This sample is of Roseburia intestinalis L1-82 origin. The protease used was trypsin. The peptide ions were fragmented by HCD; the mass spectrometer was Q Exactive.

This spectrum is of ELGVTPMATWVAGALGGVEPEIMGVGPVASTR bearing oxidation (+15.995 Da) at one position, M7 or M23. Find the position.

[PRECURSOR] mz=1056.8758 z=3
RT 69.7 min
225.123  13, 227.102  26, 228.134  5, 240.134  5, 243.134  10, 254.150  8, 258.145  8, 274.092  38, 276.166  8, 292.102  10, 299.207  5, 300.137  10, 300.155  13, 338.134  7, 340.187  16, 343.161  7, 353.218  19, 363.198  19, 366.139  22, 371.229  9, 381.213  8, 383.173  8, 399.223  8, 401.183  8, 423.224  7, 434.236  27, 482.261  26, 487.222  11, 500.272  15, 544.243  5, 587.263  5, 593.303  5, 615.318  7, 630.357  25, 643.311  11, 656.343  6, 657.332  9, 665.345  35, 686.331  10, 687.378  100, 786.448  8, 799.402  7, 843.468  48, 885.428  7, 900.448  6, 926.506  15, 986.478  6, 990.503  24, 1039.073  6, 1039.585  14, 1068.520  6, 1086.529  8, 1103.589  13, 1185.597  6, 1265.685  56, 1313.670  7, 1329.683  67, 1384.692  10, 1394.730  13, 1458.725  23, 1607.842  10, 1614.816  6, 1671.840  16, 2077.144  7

The modified site is M23, giving ELGVTPMATWVAGALGGVEPEIM(ox)GVGPVASTR. The modification must be on M23, not on M7, to fit y13++ at 665.345, y10 at 990.503 and y13 at 1329.683.

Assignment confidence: 99%
Identified fragments:
276.166: y2
363.198: y3
434.236: y4
630.357: y6
687.378: y7
786.448: y8
843.468: y9
990.503: y10
1103.589: y11
1329.683: y13
665.345: y13++
1458.725: y14
1614.816: y16
1671.840: y17
243.134: b2
300.155: b3
399.223: b4
500.272: b5
799.402: b8
900.448: b9
1086.529: b10
1185.597: b11
1384.692: b14
926.506: y10-CH4SO
1039.585: y11-CH4SO
1265.685: y13-CH4SO
656.343: y13-H2O++
1394.730: y14-CH4SO
1607.842: y17-CH4SO
225.123: b2-H2O
381.213: b4-H2O
482.261: b5-H2O
1068.520: b10-H2O
371.229: a4
227.102: int(EP)
228.134: int(VAG)
240.134: int(GVT-H2O)
254.150: int(VGP)
258.145: int(GVT)
300.137: int(PMA)
340.187: int(PEI)
343.161: int(GGVE)
353.218: int(VGPV)
401.183: int(TPMA)
487.222: int(PEIM(ox))
544.243: int(PEIM(ox)G)
587.263: int(PMATW)
643.311: int(PEIM(ox)GV)
686.331: int(PMATWV)